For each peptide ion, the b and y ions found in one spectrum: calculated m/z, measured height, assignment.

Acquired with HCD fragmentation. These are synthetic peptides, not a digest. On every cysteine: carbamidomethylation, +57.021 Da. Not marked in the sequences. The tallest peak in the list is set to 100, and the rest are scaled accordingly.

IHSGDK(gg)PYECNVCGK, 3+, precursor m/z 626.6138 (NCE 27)
147.113 : 6 (y1+)
204.134 : 24 (y2+)
251.150 : 100 (b2+)
338.182 : 13 (b3+)
364.165 : 39 (y3+)
369.157 : 4 (y6++)
376.688 : 14 (b6++)
425.214 : 13 (b7++)
433.678 : 3 (y7++)
463.233 : 15 (y4+)
506.746 : 24 (b8++)
510.231 : 14 (b5+)
563.736 : 74 (y9++)
571.267 : 22 (b9++)
577.276 : 25 (y5+)
651.283 : 6 (b10++)
684.805 : 26 (y10++)
708.304 : 4 (b11++)
737.307 : 76 (y6+)
742.319 : 4 (y11++)
752.369 : 40 (b6+)
757.838 : 21 (b12++)
770.830 : 10 (y12++)
814.346 : 84 (y13++)
837.854 : 4 (b13++)
866.349 : 71 (y7+)
882.875 : 18 (y14++)
1012.485 : 3 (b8+)
1029.413 : 27 (y8+)
1126.466 : 76 (y9+)
1141.527 : 4 (b9+)

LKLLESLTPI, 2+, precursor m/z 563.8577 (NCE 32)
229.155 : 100 (y2+)
242.186 : 3 (b2+)
330.202 : 6 (y3+)
355.270 : 2 (b3+)
468.354 : 2 (b4+)
597.397 : 3 (b5+)
684.429 : 3 (b6+)
797.513 : 4 (b7+)
898.561 : 14 (b8+)

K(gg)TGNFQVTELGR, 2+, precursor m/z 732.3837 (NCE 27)
175.119 : 11 (y1+)
232.140 : 20 (y2+)
344.193 : 20 (b2+)
345.224 : 21 (y3+)
401.214 : 7 (b3+)
474.267 : 11 (y4+)
515.257 : 8 (b4+)
575.315 : 43 (y5+)
662.326 : 11 (b5+)
674.383 : 35 (y6+)
790.384 : 8 (b6+)
802.442 : 36 (y7+)
889.453 : 15 (b7+)
949.510 : 33 (y8+)
990.500 : 7 (b8+)
1063.553 : 11 (y9+)
1119.543 : 8 (b9+)
1120.575 : 100 (y10+)
1221.622 : 40 (y11+)
1232.627 : 16 (b10+)

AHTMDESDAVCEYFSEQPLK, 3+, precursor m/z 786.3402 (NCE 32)
147.113 : 28 (y1+)
209.103 : 16 (b2+)
260.197 : 10 (y2+)
310.151 : 14 (b3+)
343.134 : 4 (b6++)
357.250 : 89 (y3+)
441.191 : 5 (b4+)
444.164 : 10 (b8++)
479.682 : 9 (b9++)
485.308 : 10 (y4+)
556.218 : 13 (b5+)
614.351 : 10 (y5+)
650.798 : 6 (y10++)
685.261 : 15 (b6+)
701.383 : 53 (y6+)
772.293 : 6 (b7+)
848.451 : 57 (y7+)
887.320 : 60 (b8+)
958.357 : 100 (b9+)
1011.515 : 43 (y8+)
1057.426 : 51 (b10+)
1140.557 : 21 (y9+)
1217.456 : 8 (b11+)
1300.588 : 34 (y10+)
1346.499 : 15 (b12+)
1470.693 : 3 (y12+)
1509.562 : 5 (b13+)

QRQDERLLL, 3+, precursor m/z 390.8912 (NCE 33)
132.102 : 36 (y1+)
207.116 : 1 (b3++)
245.186 : 5 (y2+)
285.167 : 5 (b2+)
407.202 : 100 (b6++)
413.226 : 2 (b3+)
463.744 : 22 (b7++)
514.371 : 7 (y4+)
520.286 : 9 (b8++)
521.804 : 4 (y8++)
528.253 : 25 (b4+)
643.414 : 11 (y5+)
657.295 : 12 (b5+)
758.441 : 4 (y6+)
886.499 : 3 (y7+)

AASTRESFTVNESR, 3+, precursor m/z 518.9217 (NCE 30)
143.081 : 17 (b2+)
175.119 : 3 (y1+)
230.114 : 3 (b3+)
244.135 : 4 (b5++)
262.151 : 16 (y2+)
352.172 : 2 (b7++)
353.180 : 3 (y6++)
391.194 : 11 (y3+)
505.237 : 62 (y4+)
604.305 : 33 (y5+)
663.326 : 13 (y11++)
703.337 : 12 (b7+)
705.353 : 31 (y6+)
706.842 : 100 (y12++)
742.360 : 24 (y13++)
850.405 : 23 (b8+)
852.421 : 3 (y7+)
951.453 : 14 (b9+)

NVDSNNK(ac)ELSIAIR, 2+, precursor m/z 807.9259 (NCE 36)
175.119 : 75 (y1+)
214.119 : 55 (b2+)
288.203 : 25 (y2+)
329.146 : 20 (b3+)
359.240 : 81 (y3+)
416.178 : 5 (b4+)
472.324 : 26 (y4+)
530.221 : 2 (b5+)
559.356 : 90 (y5+)
644.263 : 2 (b6+)
672.440 : 88 (y6+)
801.483 : 100 (y7+)
814.369 : 2 (b7+)
971.588 : 50 (y8+)
1085.631 : 39 (y9+)
1199.674 : 24 (y10+)
1286.706 : 48 (y11+)
1401.733 : 60 (y12+)